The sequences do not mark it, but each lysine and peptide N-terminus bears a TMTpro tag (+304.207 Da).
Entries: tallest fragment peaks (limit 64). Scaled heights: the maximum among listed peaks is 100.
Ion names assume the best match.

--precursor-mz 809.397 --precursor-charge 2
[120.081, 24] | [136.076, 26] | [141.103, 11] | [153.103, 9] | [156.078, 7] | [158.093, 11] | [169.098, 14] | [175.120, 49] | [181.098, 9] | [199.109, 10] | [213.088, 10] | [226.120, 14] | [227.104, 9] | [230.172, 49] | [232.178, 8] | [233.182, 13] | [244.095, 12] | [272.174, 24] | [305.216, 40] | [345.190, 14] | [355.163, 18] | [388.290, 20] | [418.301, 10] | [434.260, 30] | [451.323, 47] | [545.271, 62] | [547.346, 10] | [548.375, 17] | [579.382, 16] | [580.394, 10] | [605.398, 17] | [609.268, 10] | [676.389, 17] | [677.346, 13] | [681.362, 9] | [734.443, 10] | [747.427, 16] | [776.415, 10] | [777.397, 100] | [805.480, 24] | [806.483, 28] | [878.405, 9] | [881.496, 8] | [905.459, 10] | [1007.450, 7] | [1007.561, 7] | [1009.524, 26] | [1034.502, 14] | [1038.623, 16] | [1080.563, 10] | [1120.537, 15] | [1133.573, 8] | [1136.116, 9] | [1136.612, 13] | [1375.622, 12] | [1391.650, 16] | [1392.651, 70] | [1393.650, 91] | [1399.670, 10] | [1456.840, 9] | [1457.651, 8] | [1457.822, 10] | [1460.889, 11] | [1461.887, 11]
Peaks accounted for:
y1+ +R 175.120
y5+ 609.268
b1+ +E 434.260
b2+ +I 547.346
b3+ +E 676.389
b4+ +A 747.427
b6+ +FD 1009.524
b7+ +A 1080.563
y1-NH3+ 158.093
y3-CH4SO+ 345.190
y5-CH4SO+ 545.271
y8-CH4SO+ 878.405
y9-CH4SO+ 1007.450
y10-CH4SO+ 1120.537
precursor-CH4SO++ 777.397
Imm-F 120.081
intact tag 305.216
Putative peptide: EIEAFDAESM(ox)R (fairly confident); or EIEAFDSESMR (doubtful)
Modified residues: oxidation on M10
Bond coverage: 7 of 10
Probably co-isolated: ENEVEEVKEEGPK, 3+, precursor 810.12. Ions: y1+ 451.323, y2+ 548.375, y3+ 605.398, b3+ 677.346, y4+ 734.443, b4+ 776.415, b5+ 905.459, b6+ 1034.502, b7+ 1133.573

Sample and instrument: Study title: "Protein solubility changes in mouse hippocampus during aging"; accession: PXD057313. The sample was obtained from Mus musculus. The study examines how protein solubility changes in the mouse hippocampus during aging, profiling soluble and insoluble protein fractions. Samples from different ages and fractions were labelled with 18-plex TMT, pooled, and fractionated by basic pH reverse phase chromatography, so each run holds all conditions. Sample conditions: run type: fraction series; material: hippocampus; fraction: 20. Proteolysis: trypsin. Run on Orbitrap Exploris 480, fragmented with HCD.